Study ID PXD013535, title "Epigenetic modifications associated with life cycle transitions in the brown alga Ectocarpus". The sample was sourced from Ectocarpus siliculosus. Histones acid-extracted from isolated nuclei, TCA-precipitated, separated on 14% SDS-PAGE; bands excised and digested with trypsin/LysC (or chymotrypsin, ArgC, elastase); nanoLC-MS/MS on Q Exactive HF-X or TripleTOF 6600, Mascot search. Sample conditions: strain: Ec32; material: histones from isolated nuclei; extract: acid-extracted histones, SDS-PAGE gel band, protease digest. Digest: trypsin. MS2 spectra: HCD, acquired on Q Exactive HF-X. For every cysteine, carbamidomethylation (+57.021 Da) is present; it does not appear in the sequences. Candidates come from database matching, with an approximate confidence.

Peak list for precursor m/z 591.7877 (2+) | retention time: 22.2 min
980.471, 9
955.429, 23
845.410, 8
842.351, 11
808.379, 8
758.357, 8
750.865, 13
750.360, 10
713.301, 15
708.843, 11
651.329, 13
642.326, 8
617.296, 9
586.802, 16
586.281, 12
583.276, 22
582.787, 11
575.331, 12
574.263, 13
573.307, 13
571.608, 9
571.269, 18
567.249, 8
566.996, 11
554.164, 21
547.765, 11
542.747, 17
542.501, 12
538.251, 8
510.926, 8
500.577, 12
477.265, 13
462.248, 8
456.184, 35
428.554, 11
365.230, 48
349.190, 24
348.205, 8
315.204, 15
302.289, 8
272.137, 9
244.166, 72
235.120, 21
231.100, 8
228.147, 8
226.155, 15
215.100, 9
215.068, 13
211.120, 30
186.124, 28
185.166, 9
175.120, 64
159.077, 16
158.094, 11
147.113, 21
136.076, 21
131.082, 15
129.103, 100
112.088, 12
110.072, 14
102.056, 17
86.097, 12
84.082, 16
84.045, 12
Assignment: ARLECQSYR
Est. probability: 99%
Mods: only the fixed ones | Formula: C48H79N17O16S | Precursor error: -0.2 ppm | Backbone bonds with an ion: 6 of 8 | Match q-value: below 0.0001 | Protein: Proteasome subunit alpha type (Esi_0003_0161, D7FW08) | Location: 89-97 | Protein's organism: Ectocarpus siliculosus | Precursor neutral mass: 1181.561 Da | Residues whose order the peaks leave open: A1-R2, C5-Q6
Peak labels: 175.120 (y1); 713.301 (y5); 842.351 (y6); 955.429 (y7); 228.147 (b2); 758.357 (b6); 845.410 (b7); 158.094 (y1-NH3); 547.765 (y8-NH3^2); 211.120 (b2-NH3); 582.787 (precursor-H2O^2); 583.276 (precursor-NH3^2); 84.045 (E-H2O immonium); 86.097 (L/I immonium); 102.056 (E immonium); 112.088 (R-NH3 immonium); 136.076 (Y immonium)